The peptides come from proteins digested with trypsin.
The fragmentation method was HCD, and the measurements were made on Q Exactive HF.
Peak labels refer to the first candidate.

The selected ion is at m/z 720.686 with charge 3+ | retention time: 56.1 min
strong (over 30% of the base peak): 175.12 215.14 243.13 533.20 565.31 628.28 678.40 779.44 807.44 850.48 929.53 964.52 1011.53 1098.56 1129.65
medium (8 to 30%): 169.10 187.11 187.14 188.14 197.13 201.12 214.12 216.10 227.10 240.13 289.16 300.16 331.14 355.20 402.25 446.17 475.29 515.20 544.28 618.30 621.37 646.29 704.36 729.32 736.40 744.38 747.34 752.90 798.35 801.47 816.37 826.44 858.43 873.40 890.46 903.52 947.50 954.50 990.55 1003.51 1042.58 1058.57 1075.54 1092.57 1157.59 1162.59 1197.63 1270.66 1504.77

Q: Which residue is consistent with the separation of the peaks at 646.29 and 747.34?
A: Measured gap 101.05 versus residue mass 101.05: a match to threonine (T).

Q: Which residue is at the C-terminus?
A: R = arginine.

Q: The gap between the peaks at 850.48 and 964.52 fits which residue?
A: A residue mass of 114.04, that of asparagine (N), matches the observed gap of 114.04.

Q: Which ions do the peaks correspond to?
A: y1 at 175.12, y2 at 289.16, y3 at 402.25, y4 at 565.31, y5 at 678.40, y6 at 779.44, y7 at 850.48, y8 at 964.52, y9 at 1092.57, b2 at 331.14, b3 at 446.17, b4 at 533.20, b5 at 646.29, b6 at 747.34, y8-17 at 947.50, y9-17 at 1075.54, y10-17 at 1162.59, b4-18 at 515.20, b5-18 at 628.28, b6-18 at 729.32, b7-18 at 816.37

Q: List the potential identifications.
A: [Carbamidomethyl]-LC[Carbamidomethyl]DSLTSFSQNATLYLNR [0.90]

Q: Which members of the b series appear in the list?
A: b2, b3, b4, b5 and b6.

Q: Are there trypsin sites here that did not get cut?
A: Missed sites: 0.